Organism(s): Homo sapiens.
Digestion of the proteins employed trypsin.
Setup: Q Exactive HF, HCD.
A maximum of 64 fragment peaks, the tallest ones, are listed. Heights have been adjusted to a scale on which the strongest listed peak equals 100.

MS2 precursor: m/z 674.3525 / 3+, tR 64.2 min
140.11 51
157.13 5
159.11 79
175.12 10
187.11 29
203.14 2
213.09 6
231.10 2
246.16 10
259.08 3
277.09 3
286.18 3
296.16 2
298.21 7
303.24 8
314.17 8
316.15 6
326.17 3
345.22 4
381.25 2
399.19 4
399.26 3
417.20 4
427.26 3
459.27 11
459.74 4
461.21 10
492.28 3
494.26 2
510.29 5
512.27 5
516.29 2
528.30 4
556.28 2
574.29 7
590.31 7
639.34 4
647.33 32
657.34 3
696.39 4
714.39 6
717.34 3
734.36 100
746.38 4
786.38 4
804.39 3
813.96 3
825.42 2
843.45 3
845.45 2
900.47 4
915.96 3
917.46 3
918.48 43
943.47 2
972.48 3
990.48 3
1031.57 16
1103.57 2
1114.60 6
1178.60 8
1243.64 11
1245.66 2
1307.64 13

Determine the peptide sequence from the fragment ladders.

For precursor m/z 674.3525 and charge 3+: neutral mass 2020.036 Da.

y series | from C-terminus | start H2O + H+ (19.018):
y1 175.12: +156.10 = R
y2 246.16: +71.04 = A
y3 345.22: +99.06 = V
y4 459.27: +114.05 = N
y5 590.31: +131.04 = M
y6 647.33: +57.02 = G
y7 734.36: +87.03 = S
y? 918.48: +184.12 = a mass that would fit A + L/I
y? 1031.57: +113.09 = L/I
y? 1178.60: +147.03 = M(+15.99)
y? 1307.64: +129.04 = E
Difference between MH+ and the last y ion: 713.40 = residues left unassigned

Start at 1.007 (a proton) and follow the b series from the N-terminus:
b2 187.11: +186.10 = a mass that would fit S + V
b3 316.15: +129.04 = E
b4 417.20: +101.05 = T
b? 843.45: +426.25 = residues left unassigned
b? 990.48: +147.03 = M(+15.99)
b? 1103.57: +113.09 = L/I

Between the cleavages of b 417.20 and y 1307.64, by the precursor mass: 297.21 = residues left unassigned

That gives [186.10]ET[297.21]EM(ox)L[184.12]SGMNVAR; these steps do not settle the rest. L is written for L/I.

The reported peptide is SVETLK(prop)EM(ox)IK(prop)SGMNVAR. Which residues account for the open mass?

- SV: calculated 186.100, observed 186.10
- LK(prop): calculated 297.205, observed 297.21
- K(prop): calculated 184.121, observed 184.12
Whole peptide: calculated 2020.033 Da, measured 2020.036.

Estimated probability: 90%
Marked peaks:
mz,ion
159.11,a2
175.12,y1
187.11,b2
213.09,internal ET-H2O
231.10,internal ET
246.16,y2
259.08,internal EM(ox)-H2O
277.09,internal EM(ox)
286.18,internal K(prop)E-CO
296.16,internal K(prop)E-H2O
298.21,internal LK(prop)
314.17,internal K(prop)E
316.15,b3
345.22,y3
381.25,internal TLK(prop)-H2O
399.19,b4-H2O
399.26,internal TLK(prop)
417.20,b4
427.26,internal LK(prop)E
459.27,y4
459.74,y8^2
461.21,internal K(prop)EM(ox)
512.27,b5-H2O
516.29,y9^2
528.30,internal ETLK(prop)
574.29,internal LK(prop)EM(ox)
590.31,y5
647.33,y6
696.39,b6-H2O
714.39,y12-CH4SO^2
717.34,y7-NH3
734.36,y7
746.38,y12^2
843.45,b7
900.47,y8-H2O
918.48,y8
972.48,b8-H2O
990.48,b8
1031.57,y9
1103.57,b9
1114.60,y10-CH4SO
1178.60,y10
1243.64,y11-CH4SO
1307.64,y11